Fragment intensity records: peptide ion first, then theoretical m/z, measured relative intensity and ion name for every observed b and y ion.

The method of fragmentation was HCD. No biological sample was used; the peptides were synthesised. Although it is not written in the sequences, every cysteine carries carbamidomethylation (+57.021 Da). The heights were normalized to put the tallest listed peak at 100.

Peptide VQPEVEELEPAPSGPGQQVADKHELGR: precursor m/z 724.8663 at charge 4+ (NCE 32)
1434.745  2 y13
1280.671  1 y11
1172.580  1 y22²⁺
1152.612  4 y10
1108.059  2 y21²⁺
1053.510  6 b9
1043.537  2 y20²⁺
1024.553  4 y9
986.995  4 y19²⁺
925.485  13 y8
924.467  7 b8
922.474  52 y18²⁺
890.444  3 y25³⁺
873.948  11 y17²⁺
854.448  4 y7
838.429  100 y16²⁺
811.383  16 b7
789.903  17 y15²⁺
746.387  20 y14²⁺
739.421  11 y6
717.876  18 y13²⁺
682.341  5 b6
669.350  5 y12²⁺
615.318  7 y18³⁺
611.326  9 y5
582.968  3 y17³⁺
559.289  55 y16³⁺
553.298  7 b5
497.927  3 y14³⁺
478.920  2 y13³⁺
474.267  6 y4
463.246  1 y8²⁺
454.230  3 b4
370.214  3 y6²⁺
345.224  5 y3
306.167  3 y5²⁺
232.140  3 y2
228.134  17 b2
175.119  5 y1

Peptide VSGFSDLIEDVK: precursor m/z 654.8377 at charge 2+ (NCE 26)
1209.600  65 y11
1162.563  2 b11
1122.568  99 y10
1065.546  21 y9
1063.494  6 b10
948.467  2 b9
918.478  100 y8
831.446  31 y7
819.425  4 b8
716.419  18 y6
706.341  5 b7
605.304  19 y11²⁺
603.335  24 y5
593.257  3 b6
561.787  4 y10²⁺
533.277  8 y9²⁺
490.251  23 y4
478.230  2 b5
391.198  9 b4
361.208  10 y3
246.181  18 y2
244.129  14 b3
187.108  55 b2
147.113  9 y1

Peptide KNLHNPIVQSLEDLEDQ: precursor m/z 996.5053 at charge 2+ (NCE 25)
1499.722  2 y13
1488.781  4 b13
1385.679  9 y12
1373.754  8 b12
1244.711  6 b11
1175.543  7 y10
1131.627  5 b10
1076.474  12 y9
1044.595  19 b9
948.416  10 y8
932.458  9 y16²⁺
923.471  100 b16²⁺
916.536  32 b8
865.957  70 b15²⁺
861.384  6 y7
817.468  23 b7
801.436  33 b14²⁺
748.300  9 y6
744.894  29 b13²⁺
687.380  7 b12²⁺
622.859  2 b11²⁺
619.257  9 y5
607.331  38 b5
566.317  1 b10²⁺
504.230  12 y4
493.288  16 b4
391.146  10 y3
356.229  2 b3
262.103  17 y2
147.076  12 y1

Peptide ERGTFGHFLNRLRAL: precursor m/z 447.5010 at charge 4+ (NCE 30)
785.369  1 b7
672.388  15 y11²⁺
648.310  41 b6
598.854  31 y10²⁺
591.289  6 b5
570.343  27 y9²⁺
523.264  4 b9²⁺
501.814  100 y8²⁺
501.284  2 y13³⁺
472.324  3 y4
466.722  3 b8²⁺
448.595  3 y11³⁺
444.220  21 b4
428.280  21 y7²⁺
399.572  10 y10³⁺
393.188  13 b7²⁺
380.565  36 y9³⁺
371.738  6 y6²⁺
359.240  2 y3
286.151  2 b2
203.139  2 y2
132.102  5 y1

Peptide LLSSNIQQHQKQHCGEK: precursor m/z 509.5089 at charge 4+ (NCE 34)
1014.479  23 y8
904.926  65 y15²⁺
861.410  58 y14²⁺
817.894  100 y13²⁺
760.873  95 y12²⁺
704.331  84 y11²⁺
641.315  16 y16³⁺
640.302  28 y10²⁺
630.266  26 y5
603.620  88 y15³⁺
576.272  42 y9²⁺
574.609  35 y14³⁺
493.208  33 y4
333.177  23 y3
227.175  58 b2
147.113  79 y1

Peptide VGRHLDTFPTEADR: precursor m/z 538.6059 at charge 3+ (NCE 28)
1051.469  2 y9
936.442  4 y8
926.484  29 b8
835.394  5 y7
779.416  15 b7
757.871  3 y13²⁺
720.349  1 b13²⁺
688.326  100 y6
678.368  8 b6
591.273  20 y5
563.341  2 b5
512.272  2 b9²⁺
490.226  10 y4
463.746  31 b8²⁺
450.257  19 b4
418.201  6 y7²⁺
390.212  32 b7²⁺
361.183  4 y3
344.667  65 y6²⁺
339.688  20 b6²⁺
313.198  1 b3
282.174  2 b5²⁺
175.119  6 y1

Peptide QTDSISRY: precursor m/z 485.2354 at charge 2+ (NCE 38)
841.405  20 y7
740.357  81 y6
625.330  76 y5
538.298  45 y4
425.214  100 y3
394.698  37 b7²⁺
345.140  3 b3
338.182  11 y2
230.114  7 b2
182.081  89 y1

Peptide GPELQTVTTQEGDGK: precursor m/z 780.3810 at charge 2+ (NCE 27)
1405.681  8 y13
1356.628  4 b13
1276.638  27 y12
1241.601  2 b12
1184.579  2 b11
1163.554  61 y11
1055.537  1 b10
1035.495  100 y10
934.448  47 y9
927.478  2 b9
835.379  87 y8
826.430  3 b8
751.870  8 y14²⁺
734.332  26 y7
725.383  12 b7
638.823  2 y12²⁺
633.284  12 y6
626.314  12 b6
582.281  2 y11²⁺
525.267  23 b5
505.225  16 y5
397.208  30 b4
376.183  17 y4
319.161  4 y3
284.124  82 b3
204.134  14 y2
155.081  25 b2
147.113  2 y1

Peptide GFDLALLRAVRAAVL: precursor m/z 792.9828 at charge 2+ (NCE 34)
886.515  3 b8
727.436  10 b14²⁺
699.451  8 y7
690.938  4 y13²⁺
677.901  7 b13²⁺
642.383  4 b12²⁺
633.424  100 y12²⁺
617.329  6 b6
606.864  11 b11²⁺
576.882  13 y11²⁺
504.245  7 b5
433.208  4 b4
320.124  23 b3
231.170  6 y2
205.097  6 b2
132.102  7 y1

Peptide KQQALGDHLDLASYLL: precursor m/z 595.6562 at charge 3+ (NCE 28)
827.433  40 b15²⁺
770.891  88 b14²⁺
741.389  1 b7
689.360  100 b13²⁺
645.844  46 b12²⁺
610.325  19 b11²⁺
569.341  2 b5
553.783  13 b10²⁺
496.270  2 b9²⁺
245.186  27 y2
132.102  49 y1

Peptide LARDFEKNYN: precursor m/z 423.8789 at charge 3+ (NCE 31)
974.505  6 b8
860.462  37 b7
732.367  62 b6
603.325  34 b5
578.773  79 y9²⁺
569.288  25 b9²⁺
543.254  14 y8²⁺
538.262  29 y4
487.756  71 b8²⁺
456.257  45 b4
430.735  17 b7²⁺
366.687  9 b6²⁺
341.230  9 b3
296.124  39 y2
228.632  17 b4²⁺
185.128  12 b2
133.061  100 y1

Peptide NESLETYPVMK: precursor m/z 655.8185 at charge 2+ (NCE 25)
1196.587  2 y10
1067.544  100 y9
1033.484  1 b9
980.512  37 y8
867.428  65 y7
837.362  3 b7
738.385  34 y6
674.299  2 b6
637.338  15 y5
598.797  2 y10²⁺
573.251  6 b5
534.276  1 y9²⁺
474.274  39 y4
444.209  3 b4
377.222  1 y3
331.125  17 b3
278.153  7 y2
244.093  69 b2
147.113  5 y1